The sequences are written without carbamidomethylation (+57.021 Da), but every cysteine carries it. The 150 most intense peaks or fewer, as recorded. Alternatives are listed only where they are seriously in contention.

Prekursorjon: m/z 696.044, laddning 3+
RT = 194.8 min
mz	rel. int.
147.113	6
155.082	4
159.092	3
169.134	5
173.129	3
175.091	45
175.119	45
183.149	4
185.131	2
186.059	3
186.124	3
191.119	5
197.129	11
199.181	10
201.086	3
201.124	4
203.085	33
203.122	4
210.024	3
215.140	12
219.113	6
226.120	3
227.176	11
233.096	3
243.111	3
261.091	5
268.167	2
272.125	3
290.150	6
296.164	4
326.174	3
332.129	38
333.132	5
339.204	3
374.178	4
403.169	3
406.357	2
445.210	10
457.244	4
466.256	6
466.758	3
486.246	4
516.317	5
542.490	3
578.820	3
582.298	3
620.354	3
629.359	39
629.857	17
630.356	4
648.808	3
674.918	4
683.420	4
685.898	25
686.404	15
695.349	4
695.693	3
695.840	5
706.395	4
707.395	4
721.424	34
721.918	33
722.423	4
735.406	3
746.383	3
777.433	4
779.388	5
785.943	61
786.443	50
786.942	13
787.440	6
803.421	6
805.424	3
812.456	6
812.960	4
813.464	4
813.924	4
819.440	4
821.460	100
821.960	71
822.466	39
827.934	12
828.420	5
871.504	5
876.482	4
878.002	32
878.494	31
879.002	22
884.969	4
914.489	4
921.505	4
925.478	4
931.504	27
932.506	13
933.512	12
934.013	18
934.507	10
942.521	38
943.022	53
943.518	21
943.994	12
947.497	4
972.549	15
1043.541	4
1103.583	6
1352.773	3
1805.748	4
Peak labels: 159.092 (Imm-W) | 173.129 (internal TV-28) | 175.091 (a2) | 175.119 (y1) | 185.131 (internal IA) | 201.086 (internal AE) | 201.124 (internal TV) | 203.085 (b2) | 226.120 (internal PQ) | 233.096 (internal ME-28) | 261.091 (internal ME) | 272.125 (internal AEA) | 332.129 (b3) | 333.132 (b3 iso1) | 339.204 (internal IPQ) | 374.178 (internal MEI) | 445.210 (b4) | 457.244 (y7-18^2+) | 466.256 (y7^2+) | 466.758 (y7^2+ iso1) | 620.354 (y10-18^2+) | 629.359 (y10^2+) | 629.857 (y10^2+ iso1) | 630.356 (y10^2+ iso2) | 685.898 (y11^2+) | 686.404 (y11^2+ iso1) | 706.395 (y5) | 721.424 (y12^2+) | 777.433 (y13-17^2+) | 785.943 (y13^2+) | 786.443 (y13^2+ iso1) | 786.942 (y13^2+ iso2) | 787.440 (y13^2+ iso3) | 812.456 (y14-18^2+) | 812.960 (y14-18^2+ iso1) | 813.464 (y14-18^2+ iso2) | 821.460 (y14^2+) | 821.960 (y14^2+ iso1) | 822.466 (y14^2+ iso2) | 878.002 (y15^2+) | 914.489 (y7-17) | 931.504 (y7) | 932.506 (y7 iso1) | 933.512 (y7 iso2) | 934.013 (y16-17^2+) | 942.521 (y16^2+) | 943.022 (y16^2+ iso1) | 943.518 (y16^2+ iso2) | 947.497 (b17-18^2+) | 1352.773 (y11-18)
Possible identities:
- AMEIAEALGRIPQTVLW[Dioxidation]R (confidence 0.85)
- another sequence or form (confidence 0.15)
Modifications: dioxidation on W17
Monoisotopic mass: 2085.1041 Da
Cleavages seen: 10 of 17
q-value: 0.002
Measured neutral mass: 2085.110 Da

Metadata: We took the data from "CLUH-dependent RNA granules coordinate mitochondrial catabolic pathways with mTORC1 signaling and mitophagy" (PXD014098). Organism of origin: Mus musculus. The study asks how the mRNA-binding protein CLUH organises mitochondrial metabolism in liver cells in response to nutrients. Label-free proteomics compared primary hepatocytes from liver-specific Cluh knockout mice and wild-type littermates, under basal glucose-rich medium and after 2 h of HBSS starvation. The proteins underwent trypsin digestion. How were the spectra acquired? On Q Exactive, using HCD.